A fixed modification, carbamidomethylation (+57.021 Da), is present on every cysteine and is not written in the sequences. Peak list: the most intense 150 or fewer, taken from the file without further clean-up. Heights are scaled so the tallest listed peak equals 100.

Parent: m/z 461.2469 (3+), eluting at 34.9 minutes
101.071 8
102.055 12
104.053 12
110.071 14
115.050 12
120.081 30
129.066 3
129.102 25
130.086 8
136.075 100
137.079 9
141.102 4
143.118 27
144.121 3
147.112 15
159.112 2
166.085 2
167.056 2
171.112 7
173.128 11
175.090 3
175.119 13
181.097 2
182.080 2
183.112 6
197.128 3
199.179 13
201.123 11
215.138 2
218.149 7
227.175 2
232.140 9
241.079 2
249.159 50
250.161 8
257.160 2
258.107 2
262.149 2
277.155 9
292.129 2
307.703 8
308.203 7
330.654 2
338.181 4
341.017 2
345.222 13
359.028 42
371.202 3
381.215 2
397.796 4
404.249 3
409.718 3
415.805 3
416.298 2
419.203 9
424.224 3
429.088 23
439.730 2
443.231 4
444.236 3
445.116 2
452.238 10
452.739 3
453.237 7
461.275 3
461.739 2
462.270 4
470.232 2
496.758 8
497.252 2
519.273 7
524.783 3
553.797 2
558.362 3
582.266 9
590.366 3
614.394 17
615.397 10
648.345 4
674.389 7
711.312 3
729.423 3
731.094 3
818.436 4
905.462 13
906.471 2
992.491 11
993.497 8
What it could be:
#1 YILSSGK[GG]DSVAK (99%)
Mods: a diglycine remnant of ubiquitin on K7
Calculated mass: 1380.7249 Da
Precursor mass error: -4.4 ppm
Matched intensity: 41%
Cleavages seen: 10 of 11
Protein: Cleavage stimulation factor subunit 1 (Cstf1, Q99LC2)
Position in protein: 320-331
Measured neutral mass: 1380.719 Da
Matched peaks: imm(Y) (136.08); a2 (249.16); y1-H2O (129.10); y1 (147.11); y8 (905.46); y2-NH3 (201.12); y9 (992.49); b2 (277.16); imm(Y) 13C (137.08); a2 13C (250.16); y1-NH3 (130.09); y9 13C (993.50); y9 2+ (496.76); y2 (218.15); y5 (519.27); y7 (818.44); y4 (404.25); y7 2+ (409.72); y8 13C (906.47); y6 2+ (381.22); y3 2+ (159.11)

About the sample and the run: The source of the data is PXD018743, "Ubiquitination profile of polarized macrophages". Organism of origin: Mus musculus. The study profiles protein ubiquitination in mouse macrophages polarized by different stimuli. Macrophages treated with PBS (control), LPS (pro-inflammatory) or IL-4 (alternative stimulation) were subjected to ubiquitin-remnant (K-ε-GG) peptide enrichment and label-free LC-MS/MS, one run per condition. Experimental condition: material: macrophages; treatment: interleukin-4; extract: K-ε-GG ubiquitin remnant peptide enrichment. The peptides come from proteins digested with trypsin. Acquired on Q Exactive with HCD.